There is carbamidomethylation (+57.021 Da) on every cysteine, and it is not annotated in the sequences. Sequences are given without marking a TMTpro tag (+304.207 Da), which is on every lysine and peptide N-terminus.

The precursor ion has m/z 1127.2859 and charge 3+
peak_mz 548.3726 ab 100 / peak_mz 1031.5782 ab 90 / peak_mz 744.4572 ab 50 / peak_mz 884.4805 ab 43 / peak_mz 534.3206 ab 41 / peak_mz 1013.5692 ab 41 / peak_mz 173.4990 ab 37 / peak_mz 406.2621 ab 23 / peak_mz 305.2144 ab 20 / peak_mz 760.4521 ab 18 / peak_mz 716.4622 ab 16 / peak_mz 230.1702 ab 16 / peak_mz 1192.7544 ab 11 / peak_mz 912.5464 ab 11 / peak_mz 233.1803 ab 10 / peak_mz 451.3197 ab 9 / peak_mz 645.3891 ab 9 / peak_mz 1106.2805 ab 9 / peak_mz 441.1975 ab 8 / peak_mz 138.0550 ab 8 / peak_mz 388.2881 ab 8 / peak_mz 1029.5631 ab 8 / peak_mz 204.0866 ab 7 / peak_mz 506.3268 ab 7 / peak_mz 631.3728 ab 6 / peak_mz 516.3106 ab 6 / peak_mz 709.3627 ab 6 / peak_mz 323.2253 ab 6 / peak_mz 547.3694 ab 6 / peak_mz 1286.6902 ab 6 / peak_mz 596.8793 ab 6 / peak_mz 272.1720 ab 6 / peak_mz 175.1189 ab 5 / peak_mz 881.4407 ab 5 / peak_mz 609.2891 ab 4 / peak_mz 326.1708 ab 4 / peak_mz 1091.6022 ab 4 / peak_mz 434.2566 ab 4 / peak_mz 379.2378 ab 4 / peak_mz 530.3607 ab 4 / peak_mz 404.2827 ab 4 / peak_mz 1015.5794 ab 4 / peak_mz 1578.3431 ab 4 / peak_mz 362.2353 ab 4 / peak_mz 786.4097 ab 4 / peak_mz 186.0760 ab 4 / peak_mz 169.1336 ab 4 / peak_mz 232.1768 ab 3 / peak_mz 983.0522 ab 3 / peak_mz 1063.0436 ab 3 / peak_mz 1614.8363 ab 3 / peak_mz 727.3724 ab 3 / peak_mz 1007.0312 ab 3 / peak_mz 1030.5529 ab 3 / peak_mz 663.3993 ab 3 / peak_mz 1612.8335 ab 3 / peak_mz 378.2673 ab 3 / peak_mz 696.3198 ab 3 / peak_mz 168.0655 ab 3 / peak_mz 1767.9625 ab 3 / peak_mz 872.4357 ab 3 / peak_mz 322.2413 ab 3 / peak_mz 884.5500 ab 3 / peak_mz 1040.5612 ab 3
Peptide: TQPIPAPVEDSVSNTM[Oxidation]EAKPDPK (good, 90%)
Modifications: oxidation on M16 | Elemental formula: C129[13C]21H246N30[15N]6O48S | Bond coverage: 10 of 22 | Protein match: Cytoskeleton-associated protein 5 (Ckap5, A0A8I6ALB1) | Position in protein: 1103-1125 | Taxon: Rattus norvegicus | Precursor neutral mass: 3378.836 Da
Identified fragments: 305.21 (tag ion), 326.17 (int. PVE), 378.27 (a1), 406.26 (b1), 441.20 (int. PVED), 451.32 (y1), 506.33 (a2), 516.31 (b2-H2O), 530.36 (y2-H2O), 534.32 (b2), 548.37 (y2), 596.88 (y5²⁺), 609.29 (int. PAPVED), 631.37 (b3), 645.39 (y3-H2O), 663.40 (y3), 716.46 (a4), 744.46 (b4), 760.45 (y4), 884.55 (a6), 912.55 (b6), 1192.75 (y5)

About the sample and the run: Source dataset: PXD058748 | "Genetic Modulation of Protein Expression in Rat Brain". The sample was prepared from Rattus norvegicus. Conditions of this sample: material: whole brain. The digesting enzyme was trypsin. Fragmentation: HCD; instrument: Orbitrap Fusion.